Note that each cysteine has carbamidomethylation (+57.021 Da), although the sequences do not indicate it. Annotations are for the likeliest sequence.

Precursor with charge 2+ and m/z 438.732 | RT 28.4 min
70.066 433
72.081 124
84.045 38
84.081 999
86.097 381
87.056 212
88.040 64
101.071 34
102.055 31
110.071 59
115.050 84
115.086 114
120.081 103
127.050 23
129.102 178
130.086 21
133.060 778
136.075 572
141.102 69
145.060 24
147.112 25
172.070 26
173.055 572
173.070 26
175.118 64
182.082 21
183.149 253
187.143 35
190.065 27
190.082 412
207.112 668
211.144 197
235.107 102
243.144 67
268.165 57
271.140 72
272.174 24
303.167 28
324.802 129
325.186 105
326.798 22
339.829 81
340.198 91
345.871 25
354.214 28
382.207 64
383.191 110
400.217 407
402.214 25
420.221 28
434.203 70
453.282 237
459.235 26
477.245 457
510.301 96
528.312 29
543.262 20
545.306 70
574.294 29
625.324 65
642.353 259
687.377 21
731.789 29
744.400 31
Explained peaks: immonium P 70.066; immonium L/I 86.097; immonium N 87.056; y1-H2O 115.050; y1 133.060; immonium Y 136.075; y2-H2O 172.070; y2-NH3 173.055; PI-CO internal 183.149; y2 190.082; a2 207.112; PI internal 211.144; b2 235.107; PIG internal 268.165; y3 303.167; K[GG]P internal 340.198; y4-H2O 382.207; y4-NH3 383.191; y4 400.217; K[GG]PI internal 453.282; b3-H2O 459.235; b3 477.245; K[GG]PIG internal 510.301; b4 574.294; y5-NH3 625.324; y5 642.353; b5 687.377; b6 744.400
Ranked matches:
1. AYK[GG]PIGN: 0.99
PTMs: a diglycine remnant of ubiquitin on K3
Molecular formula: C39H61N11O12
Bond coverage: 5 of 6
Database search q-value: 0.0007
Taxon: Mus musculus
Order not shown by the fragments: A1-Y2

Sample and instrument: Organism: Mus musculus. Experimental condition: material: macrophages; treatment: interleukin-4; extract: K-ε-GG ubiquitin remnant peptide enrichment. Proteolysis: trypsin. Mass spectrometer Q Exactive, fragmentation HCD.